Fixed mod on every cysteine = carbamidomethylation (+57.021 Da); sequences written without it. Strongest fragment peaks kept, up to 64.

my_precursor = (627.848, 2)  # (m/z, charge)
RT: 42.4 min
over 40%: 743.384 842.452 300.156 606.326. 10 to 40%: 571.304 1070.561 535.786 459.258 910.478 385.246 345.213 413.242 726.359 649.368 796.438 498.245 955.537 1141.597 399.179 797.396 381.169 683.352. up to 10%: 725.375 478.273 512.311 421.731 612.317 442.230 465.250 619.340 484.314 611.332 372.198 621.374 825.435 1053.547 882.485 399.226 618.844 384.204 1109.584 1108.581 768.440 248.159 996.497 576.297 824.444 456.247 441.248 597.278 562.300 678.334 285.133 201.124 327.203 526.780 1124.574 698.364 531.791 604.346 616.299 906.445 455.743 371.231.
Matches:
1) LADIVHFNPTK (prob. 99%)
Elemental formula: C58H91N15O16
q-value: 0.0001
Assigned peaks:
* 248.159 = y2
* 345.213 = y3
* 459.258 = y4
* 606.326 = y5
* 743.384 = y6
* 372.198 = y6^2
* 842.452 = y7
* 421.731 = y7^2
* 955.537 = y8
* 478.273 = y8^2
* 1070.561 = y9
* 535.786 = y9^2
* 1141.597 = y10
* 571.304 = y10^2
* 300.156 = b3
* 413.242 = b4
* 512.311 = b5
* 649.368 = b6
* 796.438 = b7
* 910.478 = b8
* 455.743 = b8^2
* 1108.581 = b10
* 327.203 = y3-H2O
* 441.248 = y4-H2O
* 442.230 = y4-NH3
* 725.375 = y6-H2O
* 726.359 = y6-NH3
* 824.444 = y7-H2O
* 825.435 = y7-NH3
* 1053.547 = y9-NH3
* 526.780 = y9-H2O^2
* 1124.574 = y10-NH3
* 562.300 = y10-H2O^2
* 385.246 = a4
* 484.314 = a5
* 621.374 = a6
* 768.440 = a7
* 882.485 = a8
* 618.844 = precursor-H2O^2
* 619.340 = precursor-NH3^2
* 285.133 = int. HF
* 384.204 = int. VHF
* 399.179 = int. HFN
* 399.226 = int. ADIV
* 465.250 = int. DIVH
* 498.245 = int. VHFN
* 1109.584 = b10 13C

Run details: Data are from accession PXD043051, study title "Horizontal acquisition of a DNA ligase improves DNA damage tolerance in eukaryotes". The sample was sourced from Adineta vaga. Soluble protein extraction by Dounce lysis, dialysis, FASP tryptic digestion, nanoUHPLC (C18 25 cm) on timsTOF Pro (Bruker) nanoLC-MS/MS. Sample conditions: material: whole animal soluble protein extract. The protein sample was treated with trypsin for digestion. Run on timsTOF Pro.